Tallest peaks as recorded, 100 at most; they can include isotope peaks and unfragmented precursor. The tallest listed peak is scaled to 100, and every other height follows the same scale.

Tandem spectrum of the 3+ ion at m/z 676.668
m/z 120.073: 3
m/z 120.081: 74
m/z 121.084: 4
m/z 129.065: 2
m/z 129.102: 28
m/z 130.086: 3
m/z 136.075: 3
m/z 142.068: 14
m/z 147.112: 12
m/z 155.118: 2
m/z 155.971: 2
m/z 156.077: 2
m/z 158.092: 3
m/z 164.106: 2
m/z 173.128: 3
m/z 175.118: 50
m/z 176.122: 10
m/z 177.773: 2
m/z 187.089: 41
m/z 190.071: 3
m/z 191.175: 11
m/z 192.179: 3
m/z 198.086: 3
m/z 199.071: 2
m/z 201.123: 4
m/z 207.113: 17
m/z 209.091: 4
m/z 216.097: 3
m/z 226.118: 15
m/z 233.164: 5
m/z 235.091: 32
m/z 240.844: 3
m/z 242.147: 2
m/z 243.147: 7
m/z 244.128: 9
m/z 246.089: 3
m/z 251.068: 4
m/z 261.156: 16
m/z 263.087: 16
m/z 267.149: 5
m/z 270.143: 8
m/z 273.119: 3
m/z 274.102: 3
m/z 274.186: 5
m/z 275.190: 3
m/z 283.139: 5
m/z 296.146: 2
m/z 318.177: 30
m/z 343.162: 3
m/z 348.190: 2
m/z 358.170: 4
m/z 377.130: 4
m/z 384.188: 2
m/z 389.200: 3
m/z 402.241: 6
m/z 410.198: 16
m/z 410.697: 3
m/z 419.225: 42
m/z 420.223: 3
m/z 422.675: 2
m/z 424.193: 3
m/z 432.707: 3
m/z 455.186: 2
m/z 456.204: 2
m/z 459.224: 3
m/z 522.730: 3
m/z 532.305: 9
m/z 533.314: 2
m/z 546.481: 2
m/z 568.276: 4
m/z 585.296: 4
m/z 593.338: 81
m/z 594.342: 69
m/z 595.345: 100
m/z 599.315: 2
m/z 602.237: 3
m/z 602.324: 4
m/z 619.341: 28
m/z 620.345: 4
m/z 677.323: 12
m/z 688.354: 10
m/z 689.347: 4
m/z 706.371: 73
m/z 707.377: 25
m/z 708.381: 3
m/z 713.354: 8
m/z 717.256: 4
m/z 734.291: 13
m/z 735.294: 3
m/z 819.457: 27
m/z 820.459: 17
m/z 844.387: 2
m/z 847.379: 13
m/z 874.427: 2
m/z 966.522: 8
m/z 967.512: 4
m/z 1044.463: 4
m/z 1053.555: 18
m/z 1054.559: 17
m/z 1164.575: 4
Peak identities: [(120.081, "F immonium"), (121.084, "F immonium isotope"), (129.102, "y1-H2O+"), (130.086, "y1-NH3+"), (147.112, "y1+"), (173.128, "internal LS-CO"), (198.086, "internal QS-H2O"), (201.123, "internal LS"), (216.097, "internal QS"), (235.091, "a2+"), (242.147, "internal LQ"), (244.128, "y2-NH3+"), (246.089, "internal MN"), (261.156, "y2+"), (263.087, "b2+"), (273.119, "internal TGN"), (318.177, "y3+"), (343.162, "internal DNL"), (348.190, "internal SFL"), (358.170, "internal NKD"), (377.130, "b3+"), (389.200, "internal SSLT"), (419.225, "y4+"), (424.193, "b7++"), (522.730, "b9-H2O++"), (532.305, "y5+"), (602.237, "b5-H2O+"), (619.341, "y6+"), (620.345, "y6+ isotope"), (688.354, "y7-H2O+"), (689.347, "y7-NH3+"), (706.371, "y7+"), (707.377, "y7+ isotope"), (708.381, "y7+ 2nd isotope"), (734.291, "b6+"), (735.294, "b6+ isotope"), (819.457, "y8+"), (820.459, "y8+ isotope"), (847.379, "b7+"), (966.522, "y9+"), (1044.463, "b9-H2O+"), (1053.555, "y10+"), (1054.559, "y10+ isotope")]
Assignment: MMNKDNLQSFLSSLTGNK (secure)
Modified residues: none
Molecular formula: C85H142N24O29S2
Monoisotopic mass: 2026.9816 Da
Explained intensity: 50%
Backbone bonds with an ion: 14 of 17
Source protein: Translocon component PTEX150 (PF3D7_1436300, Q8ILA1)
Protein's organism: Plasmodium falciparum
Precursor neutral mass: 2026.982 Da
Stretches of unproven order: K4-N6

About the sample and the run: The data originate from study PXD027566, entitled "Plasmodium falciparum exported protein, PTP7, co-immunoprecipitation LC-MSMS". Origin (species): Plasmodium falciparum 3D7. Sample conditions: material: infected red blood cells, mid-trophozoite stage; genotype: PTP7-GFP endogenous tag; treatment: GFP-Trap pull-down of PTP7-GFP; time: mid-trophozoite stage; medium: RPMI 1640 with human serum and AlbuMAX II, human red blood cells; extract: co-immunoprecipitation eluate (GFP-Trap). Digestion of the proteins employed trypsin. MS used: Q Exactive HF.